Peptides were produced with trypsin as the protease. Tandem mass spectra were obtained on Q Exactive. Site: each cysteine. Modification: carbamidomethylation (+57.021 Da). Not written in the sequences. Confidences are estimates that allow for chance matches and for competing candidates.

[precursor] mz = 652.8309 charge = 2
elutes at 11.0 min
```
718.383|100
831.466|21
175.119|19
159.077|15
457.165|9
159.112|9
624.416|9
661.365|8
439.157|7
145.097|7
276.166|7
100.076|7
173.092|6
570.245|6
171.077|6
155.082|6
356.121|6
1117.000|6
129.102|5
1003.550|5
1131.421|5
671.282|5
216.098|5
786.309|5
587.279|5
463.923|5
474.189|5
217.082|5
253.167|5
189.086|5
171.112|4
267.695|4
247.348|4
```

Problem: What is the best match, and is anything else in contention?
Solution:
  TGGSGNIGATNVTR, very strong, 99%

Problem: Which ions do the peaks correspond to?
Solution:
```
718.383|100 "y7"
831.466|21 "y8"
175.119|19 "y1"
159.077|15 "b2"
457.165|9 "b6-NH3"
159.112|9 "?"
624.416|9 "?"
661.365|8 "y6"
439.157|7 "?"
145.097|7 "int(AT-CO)"
276.166|7 "y2"
100.076|7 "?"
173.092|6 "int(AT)"
570.245|6 "b7-NH3"
171.077|6 "?"
155.082|6 "int(AT-H2O)"
356.121|6 "?"
1117.000|6 "?"
129.102|5 "?"
1003.550|5 "?"
1131.421|5 "?"
671.282|5 "?"
216.098|5 "b3"
786.309|5 "?"
587.279|5 "b7"
463.923|5 "?"
474.189|5 "b6"
217.082|5 "?"
253.167|5 "?"
189.086|5 "?"
171.112|4 "int(IG)"
267.695|4 "?"
247.348|4 "?"
```

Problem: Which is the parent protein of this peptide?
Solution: Glycerol-3-phosphate acyltransferase (plsY, Q1DCA9), residues 32 to 45.

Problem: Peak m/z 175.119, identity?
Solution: At m/z 175.119: y1, corresponding to the last residue (R), charge 1+.

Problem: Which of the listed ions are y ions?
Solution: y1, y2, y6, y7 and y8.